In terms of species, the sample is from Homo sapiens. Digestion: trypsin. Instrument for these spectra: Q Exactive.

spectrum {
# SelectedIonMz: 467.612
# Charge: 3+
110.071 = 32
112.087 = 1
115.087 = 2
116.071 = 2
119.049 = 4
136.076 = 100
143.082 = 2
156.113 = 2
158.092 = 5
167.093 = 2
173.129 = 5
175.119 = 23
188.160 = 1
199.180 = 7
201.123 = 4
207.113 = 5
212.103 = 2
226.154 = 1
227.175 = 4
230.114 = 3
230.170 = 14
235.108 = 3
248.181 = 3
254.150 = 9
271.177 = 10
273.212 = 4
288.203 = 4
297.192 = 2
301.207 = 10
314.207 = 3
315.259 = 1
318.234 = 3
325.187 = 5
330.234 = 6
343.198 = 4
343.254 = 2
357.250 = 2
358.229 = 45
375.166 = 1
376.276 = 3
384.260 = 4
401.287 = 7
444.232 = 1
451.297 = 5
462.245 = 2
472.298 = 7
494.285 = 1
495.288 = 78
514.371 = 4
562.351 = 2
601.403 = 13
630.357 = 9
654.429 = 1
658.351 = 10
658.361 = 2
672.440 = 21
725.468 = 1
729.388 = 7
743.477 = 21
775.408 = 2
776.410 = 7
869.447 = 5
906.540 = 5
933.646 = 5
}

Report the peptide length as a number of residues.
11 residues long.

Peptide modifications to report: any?
Yes, it has a TMT 6/10/11-plex tag on the N-terminus.

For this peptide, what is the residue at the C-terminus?
R (arginine).

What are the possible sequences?
1. (+229.16)-AGHYAASIIIR [99%]

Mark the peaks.
y1 (175.119), y2 (288.203), y3 (401.287), y4 (514.371), y5 (601.403), y6 (672.440), y7 (743.477), y8 (906.540), b1 (301.207), b2 (358.229), b3 (495.288), b4 (658.351), b5 (729.388), b7 2+ (444.232), y1-NH3 (158.092), y2-NH3 (271.177), y3-NH3 (384.260), y6-H2O (654.429), y7-H2O (725.468), b7-H2O (869.447), a1 (273.212), a2 (330.234), a4 (630.357), int. AA-CO (115.087), int. AA (143.082), int. SI-CO (173.129), int. II-CO (199.180), int. SI (201.123), int. YA-CO (207.113), int. AAS-H2O (212.103), int. II (227.175), int. AAS (230.114), int. YA (235.108), int. SII (314.207), int. AASI (343.198), H immonium (110.071), R-NH3 immonium (112.087), Y immonium (136.076), intact tag (230.170)